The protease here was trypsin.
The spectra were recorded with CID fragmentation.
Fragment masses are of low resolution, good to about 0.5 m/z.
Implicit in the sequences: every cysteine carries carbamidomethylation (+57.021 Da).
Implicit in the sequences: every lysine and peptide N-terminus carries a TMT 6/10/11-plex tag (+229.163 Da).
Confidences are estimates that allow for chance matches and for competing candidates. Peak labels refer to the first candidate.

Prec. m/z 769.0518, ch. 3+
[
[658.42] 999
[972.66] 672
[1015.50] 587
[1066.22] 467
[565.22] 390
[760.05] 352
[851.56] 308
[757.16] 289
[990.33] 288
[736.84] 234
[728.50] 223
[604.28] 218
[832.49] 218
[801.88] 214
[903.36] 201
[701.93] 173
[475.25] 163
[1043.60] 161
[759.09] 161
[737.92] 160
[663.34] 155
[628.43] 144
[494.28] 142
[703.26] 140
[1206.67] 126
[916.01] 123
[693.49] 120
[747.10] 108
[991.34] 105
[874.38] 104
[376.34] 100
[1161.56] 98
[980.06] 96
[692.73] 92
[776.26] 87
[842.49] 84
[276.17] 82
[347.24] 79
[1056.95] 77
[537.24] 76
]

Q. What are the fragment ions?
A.
- y2 +TR, 276.17
- y3 +A, 347.24
- y4 +Q, 475.25
- y5 +E, 604.28
- y6 +V, 703.26
- y7 +E, 832.49
- y9 +SA, 990.33
- b4, 628.43
- b11(2+), 658.42
- b14(2+) +SAE, 801.88
- b15(2+) +V, 851.56
- b16(2+) +E, 916.01
- b17(2+) +Q, 980.06
- b18(2+) +A, 1015.50
- b19(2+) +T, 1066.22
- b13-18(2+), 728.50
- b15-18(2+), 842.49
- b19-18(2+), 1056.95
- b12-18(2+) or y13-18(2+), 692.73
- y13(2+) or b12(2+), 701.93
- y8 or b7, 903.36
- y9 M+1, 991.34

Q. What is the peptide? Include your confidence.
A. QQAAMGSQGNLSAEVEQATR (0.99)